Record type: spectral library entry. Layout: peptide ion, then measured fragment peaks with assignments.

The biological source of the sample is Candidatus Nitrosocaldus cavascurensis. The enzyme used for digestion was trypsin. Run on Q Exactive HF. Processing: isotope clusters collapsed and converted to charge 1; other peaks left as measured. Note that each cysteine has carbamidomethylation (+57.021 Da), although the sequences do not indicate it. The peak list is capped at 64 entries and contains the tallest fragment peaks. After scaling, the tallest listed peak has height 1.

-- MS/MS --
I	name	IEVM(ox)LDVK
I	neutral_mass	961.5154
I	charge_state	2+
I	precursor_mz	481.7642
#mz  RA  annotation
86.097  1.00  immonium L/I
215.139  0.29  a2
72.081  0.27  immonium V
720.396  0.24  y6
243.134  0.20  b2
849.438  0.17  y7
185.165  0.17
656.397  0.17  y6-64
615.419  0.16
751.398  0.14
246.181  0.14  y2
785.441  0.13  y7-64
143.118  0.12
129.102  0.10  y1-18
147.113  0.09  y1
475.222  0.07  int VM(ox)LD
621.327  0.07  y5
367.198  0.07
376.153  0.06  int EVM(ox)
84.081  0.06  immonium K-17
474.292  0.06  y4
247.111  0.05  int VM(ox)
401.287  0.05
204.134  0.05
213.160  0.05
557.329  0.05  y5-64
171.113  0.04
358.142  0.04  int EVM(ox)-18
361.208  0.04  y3
102.055  0.04  immonium E
136.076  0.04
286.139  0.03
175.119  0.03
69.070  0.03
831.430  0.03  y7-18
411.223  0.03
70.066  0.03
187.144  0.03
864.482  0.02
385.209  0.02
201.124  0.02
595.310  0.02
767.432  0.02
120.081  0.02
312.156  0.02
130.086  0.02  y1-17
261.127  0.02  int M(ox)L
514.373  0.02
183.113  0.02
115.087  0.02
735.418  0.02
249.160  0.02
166.087  0.02
466.267  0.02
719.390  0.02
197.129  0.02
280.137  0.02
586.254  0.01
801.427  0.01
384.260  0.01
317.220  0.01
157.097  0.01
510.294  0.01
270.181  0.01
Match probability: 0.99